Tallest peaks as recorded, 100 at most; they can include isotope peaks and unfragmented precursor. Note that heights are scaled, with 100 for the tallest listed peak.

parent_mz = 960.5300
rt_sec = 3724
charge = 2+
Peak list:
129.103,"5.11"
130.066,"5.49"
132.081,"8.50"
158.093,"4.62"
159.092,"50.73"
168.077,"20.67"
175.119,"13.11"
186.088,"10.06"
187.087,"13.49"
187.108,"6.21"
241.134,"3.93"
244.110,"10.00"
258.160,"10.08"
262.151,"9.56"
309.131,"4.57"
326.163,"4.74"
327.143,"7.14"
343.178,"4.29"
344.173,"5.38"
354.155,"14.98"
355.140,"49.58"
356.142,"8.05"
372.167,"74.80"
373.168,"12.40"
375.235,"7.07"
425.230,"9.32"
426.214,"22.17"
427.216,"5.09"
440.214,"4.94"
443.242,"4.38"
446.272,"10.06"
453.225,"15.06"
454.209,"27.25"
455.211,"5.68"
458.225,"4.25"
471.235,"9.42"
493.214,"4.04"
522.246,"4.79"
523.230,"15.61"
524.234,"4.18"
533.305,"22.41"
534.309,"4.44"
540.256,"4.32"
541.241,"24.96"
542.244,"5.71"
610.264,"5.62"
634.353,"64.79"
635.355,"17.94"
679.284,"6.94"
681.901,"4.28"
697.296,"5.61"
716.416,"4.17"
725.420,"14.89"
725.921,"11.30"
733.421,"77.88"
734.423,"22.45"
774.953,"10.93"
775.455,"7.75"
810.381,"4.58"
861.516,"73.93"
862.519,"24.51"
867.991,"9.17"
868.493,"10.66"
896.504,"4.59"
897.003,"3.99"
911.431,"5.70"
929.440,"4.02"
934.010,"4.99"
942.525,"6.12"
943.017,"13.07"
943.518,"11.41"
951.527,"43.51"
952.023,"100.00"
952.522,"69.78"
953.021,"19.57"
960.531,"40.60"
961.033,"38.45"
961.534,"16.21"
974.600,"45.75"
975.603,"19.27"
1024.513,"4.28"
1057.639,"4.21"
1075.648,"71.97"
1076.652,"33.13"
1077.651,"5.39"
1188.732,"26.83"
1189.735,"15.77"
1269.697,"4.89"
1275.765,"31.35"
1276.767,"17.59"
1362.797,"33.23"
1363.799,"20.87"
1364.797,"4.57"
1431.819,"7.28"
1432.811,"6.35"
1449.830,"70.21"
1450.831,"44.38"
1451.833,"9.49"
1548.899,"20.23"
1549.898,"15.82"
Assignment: QGWVSSSLTLKVTSALSR
Est. probability: 99%
Modified residues: none
Molecular formula: C84H142N24O27
Calculated mass: 1919.0476 Da
Intensity explained: 89%
From protein: Basal cell adhesion molecule (BCAM, P50895)
Taxon: Homo sapiens
Measured neutral mass: 1919.045 Da
Fragment annotation: 175.119 = y1 | 262.151 = y2 | 375.235 = y3 | 446.272 = y4 | 533.305 = y5 | 634.353 = y6 | 733.421 = y7 | 861.516 = y8 | 974.600 = y9 | 1075.648 = y10 | 1188.732 = y11 | 1275.765 = y12 | 1362.797 = y13 | 681.901 = y13++ | 1449.830 = y14 | 725.420 = y14++ | 1548.899 = y15 | 774.953 = y15++ | 867.991 = y16++ | 896.504 = y17++ | 186.088 = b2 | 372.167 = b3 | 471.235 = b4 | 1057.639 = y10-H2O | 1431.819 = y14-H2O | 716.416 = y14-H2O++ | 168.077 = b2-H2O | 354.155 = b3-H2O | 355.140 = b3-NH3 | 453.225 = b4-H2O | 454.209 = b4-NH3 | 540.256 = b5-H2O | 541.241 = b5-NH3 | 929.440 = b9-NH3 | 158.093 = a2 | 344.173 = a3 | 443.242 = a4 | 951.527 = precursor-H2O++ | 952.023 = precursor-NH3++ | 960.531 = precursor++ | 187.108 = internal VS | 244.110 = internal GW | 343.178 = internal GWV | 159.092 = immonium W | 356.142 = b3-NH3 isotope | 373.168 = b3 isotope | 455.211 = b4-NH3 isotope | 534.309 = y5 isotope | 542.244 = b5-NH3 isotope | 635.355 = y6 isotope | 725.921 = y14++ isotope | 734.423 = y7 isotope | 775.455 = y15++ isotope | 862.519 = y8 isotope | 868.493 = y16++ isotope | 897.003 = y17++ isotope | 952.522 = precursor-NH3++ isotope | 953.021 = precursor-NH3++ 2nd isotope | 961.033 = precursor++ isotope | 961.534 = precursor++ 2nd isotope | 975.603 = y9 isotope | 1076.652 = y10 isotope | 1077.651 = y10 2nd isotope | 1189.735 = y11 isotope | 1276.767 = y12 isotope | 1363.799 = y13 isotope | 1364.797 = y13 2nd isotope | 1432.811 = y14-H2O isotope | 1450.831 = y14 isotope | 1451.833 = y14 2nd isotope | 1549.898 = y15 isotope

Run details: Species: Homo sapiens. Proteins were digested with trypsin. Fragmentation was done with HCD.